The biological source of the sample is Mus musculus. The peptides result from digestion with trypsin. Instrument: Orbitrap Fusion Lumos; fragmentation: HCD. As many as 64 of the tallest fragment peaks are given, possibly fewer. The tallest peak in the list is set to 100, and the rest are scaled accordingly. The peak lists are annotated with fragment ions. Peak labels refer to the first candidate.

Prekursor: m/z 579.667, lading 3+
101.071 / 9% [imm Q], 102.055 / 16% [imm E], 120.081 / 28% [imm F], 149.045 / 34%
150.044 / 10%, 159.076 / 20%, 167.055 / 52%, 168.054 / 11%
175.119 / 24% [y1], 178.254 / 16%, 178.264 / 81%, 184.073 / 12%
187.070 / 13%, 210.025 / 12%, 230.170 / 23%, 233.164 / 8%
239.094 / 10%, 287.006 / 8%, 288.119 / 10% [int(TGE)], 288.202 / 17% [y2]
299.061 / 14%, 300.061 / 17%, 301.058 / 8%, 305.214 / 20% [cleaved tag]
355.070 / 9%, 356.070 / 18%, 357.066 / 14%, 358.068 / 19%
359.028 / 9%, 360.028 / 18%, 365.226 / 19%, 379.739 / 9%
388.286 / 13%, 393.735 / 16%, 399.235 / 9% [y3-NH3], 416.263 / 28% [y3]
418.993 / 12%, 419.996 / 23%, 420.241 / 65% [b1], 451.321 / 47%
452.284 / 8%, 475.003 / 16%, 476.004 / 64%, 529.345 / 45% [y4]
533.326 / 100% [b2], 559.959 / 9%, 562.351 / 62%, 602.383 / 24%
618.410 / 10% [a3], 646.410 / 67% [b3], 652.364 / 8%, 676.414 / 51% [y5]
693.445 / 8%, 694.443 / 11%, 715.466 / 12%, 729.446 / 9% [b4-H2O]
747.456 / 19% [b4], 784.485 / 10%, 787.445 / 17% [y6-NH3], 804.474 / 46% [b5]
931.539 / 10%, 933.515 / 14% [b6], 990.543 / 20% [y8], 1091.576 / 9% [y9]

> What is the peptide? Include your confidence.
1. (tmtpro)-DLLTGEQFIQLR: firm
Another precursor seems to contribute: (tmtpro)-SPIISEIIEK(tmtpro) (3+, m/z 579.69): 451.32: y1 | 602.38: b3 | 693.45: y3 | 715.47: b4 | 931.54: b6